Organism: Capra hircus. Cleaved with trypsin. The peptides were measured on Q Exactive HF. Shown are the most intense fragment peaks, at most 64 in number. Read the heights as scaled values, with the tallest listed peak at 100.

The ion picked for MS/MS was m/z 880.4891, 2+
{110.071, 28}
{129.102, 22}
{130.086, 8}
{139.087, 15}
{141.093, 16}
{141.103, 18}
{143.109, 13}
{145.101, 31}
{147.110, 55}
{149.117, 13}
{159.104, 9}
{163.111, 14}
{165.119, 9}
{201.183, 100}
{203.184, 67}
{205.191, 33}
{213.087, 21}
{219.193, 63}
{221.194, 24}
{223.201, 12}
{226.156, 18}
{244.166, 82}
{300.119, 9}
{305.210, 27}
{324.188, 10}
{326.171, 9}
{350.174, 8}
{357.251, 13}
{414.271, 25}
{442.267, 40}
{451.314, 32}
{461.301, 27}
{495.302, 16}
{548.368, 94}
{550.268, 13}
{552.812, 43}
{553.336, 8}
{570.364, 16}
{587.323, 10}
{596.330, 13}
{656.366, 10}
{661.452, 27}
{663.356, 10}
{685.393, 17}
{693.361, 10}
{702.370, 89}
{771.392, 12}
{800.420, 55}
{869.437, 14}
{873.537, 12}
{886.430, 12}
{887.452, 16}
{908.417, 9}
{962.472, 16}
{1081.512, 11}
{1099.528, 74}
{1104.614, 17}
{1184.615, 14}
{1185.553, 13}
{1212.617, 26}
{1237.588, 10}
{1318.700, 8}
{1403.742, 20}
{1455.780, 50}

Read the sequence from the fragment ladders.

Precursor record: m/z 880.4891 | charge 2+ | neutral mass 1758.964 Da.

Beginning at water plus a proton (19.018), read the y ions from the C-terminus:
y1 451.314: +432.296 = K(+304.21)
y2 548.368: +97.054 = P
y3 661.452: +113.084 = L/I
y5 873.537: +212.085 = perhaps D + P (order unknown)
Remainder from the last y ion to MH+: 886.43 = a stretch of undetermined residues

b series (read from the N-terminus; start 1.007, a proton):
b2 570.364: +569.357 = perhaps H + K(+304.21) (order unknown)
b3 685.393: +115.029 = D
b4 800.420: +115.027 = D
b5 887.452: +87.032 = S
b7 1099.528: +212.076 = perhaps D + P (order unknown)
b8 1212.617: +113.089 = L/I
Remaining mass between the last b ion and MH+ - H2O: 529.34 = perhaps K(+304.21) + P (order unknown)

Reading, N- to C-terminus: [gap 569.357]DDS[gap 212.076]LPK(+304.21) (unresolved stretches are given as masses). L = Leu or Ile.

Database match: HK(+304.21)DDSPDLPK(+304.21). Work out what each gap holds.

Gap 569.357 -> HK(+304.21) (569.359)
Gap 212.076 -> PD (212.080)
The peptide's calculated mass is 1758.973 Da.

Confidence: 99%
Fragment matches: {"y(2)": 548.368, "b(7)": 1099.528, "b(4)": 800.420, "y(1)": 451.314, "immonium H": 110.071, "y(3)": 661.452, "tag ion": 305.210, "b(8)": 1212.617, "b(3)": 685.393, "b(5)": 887.452, "b(2)": 570.364, "b(5)-H2O": 869.437, "a(8)": 1184.615, "b(7)^2+": 550.268, "y(5)": 873.537, "b(7)-H2O": 1081.512, "int(K(+304.21)DD)": 663.356, "int(PDL)": 326.171, "int(DSP)": 300.119, "b(2)-NH3": 553.336}